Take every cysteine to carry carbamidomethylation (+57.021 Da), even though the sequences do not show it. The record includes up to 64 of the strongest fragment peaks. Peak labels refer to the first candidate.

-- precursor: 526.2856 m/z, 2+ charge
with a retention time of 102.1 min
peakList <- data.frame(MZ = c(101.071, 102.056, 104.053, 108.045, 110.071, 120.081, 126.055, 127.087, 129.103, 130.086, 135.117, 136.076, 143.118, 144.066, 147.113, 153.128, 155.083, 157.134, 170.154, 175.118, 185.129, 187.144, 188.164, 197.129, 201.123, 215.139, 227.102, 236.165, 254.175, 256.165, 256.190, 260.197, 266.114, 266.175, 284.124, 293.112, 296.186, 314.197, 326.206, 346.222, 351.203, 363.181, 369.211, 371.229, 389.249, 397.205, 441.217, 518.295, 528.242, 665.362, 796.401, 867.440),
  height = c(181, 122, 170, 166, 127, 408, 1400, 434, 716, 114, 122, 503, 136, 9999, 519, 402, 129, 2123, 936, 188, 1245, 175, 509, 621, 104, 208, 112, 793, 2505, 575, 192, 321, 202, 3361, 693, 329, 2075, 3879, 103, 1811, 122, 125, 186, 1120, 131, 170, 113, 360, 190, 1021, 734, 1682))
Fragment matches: y1 = 175.118, y3 = 389.249, y4 = 518.295, y5 = 665.362, y6 = 796.401, y7 = 867.440, b2 = 185.129, b3 = 256.165, a2 = 157.134, imm. E = 102.056, imm. M = 104.053, imm. F = 120.081
Potential peptides: {"ALAMFETLR": "confident"}
Modified residues: none
Error: +3.3 ppm
Backbone bonds with an ion: 6 of 8
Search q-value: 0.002
Measured neutral mass: 1050.557 Da

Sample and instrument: Protease used: trypsin. Which instrument and fragmentation? Q Exactive HF and HCD.